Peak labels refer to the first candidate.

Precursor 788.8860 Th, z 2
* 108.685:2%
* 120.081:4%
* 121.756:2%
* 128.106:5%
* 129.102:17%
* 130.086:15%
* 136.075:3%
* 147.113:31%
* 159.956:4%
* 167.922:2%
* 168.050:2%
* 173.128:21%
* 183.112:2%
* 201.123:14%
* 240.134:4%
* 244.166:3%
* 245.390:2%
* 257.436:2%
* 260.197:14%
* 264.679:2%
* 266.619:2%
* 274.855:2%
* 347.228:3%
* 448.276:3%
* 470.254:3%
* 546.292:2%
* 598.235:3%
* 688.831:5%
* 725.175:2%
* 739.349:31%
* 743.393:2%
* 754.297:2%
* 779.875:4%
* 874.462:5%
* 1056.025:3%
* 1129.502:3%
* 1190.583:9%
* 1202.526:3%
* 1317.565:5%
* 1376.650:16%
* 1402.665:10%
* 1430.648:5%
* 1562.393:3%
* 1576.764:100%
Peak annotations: no assignments
Leading candidate: no confident match

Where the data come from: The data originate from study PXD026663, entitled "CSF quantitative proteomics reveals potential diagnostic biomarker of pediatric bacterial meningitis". Sample species: Homo sapiens. Sample details: material: cerebrospinal fluid. Digested with trypsin. The mass spectrometer used for acquisition was Q Exactive. The software merged each recognised isotope cluster into one peak at charge 1.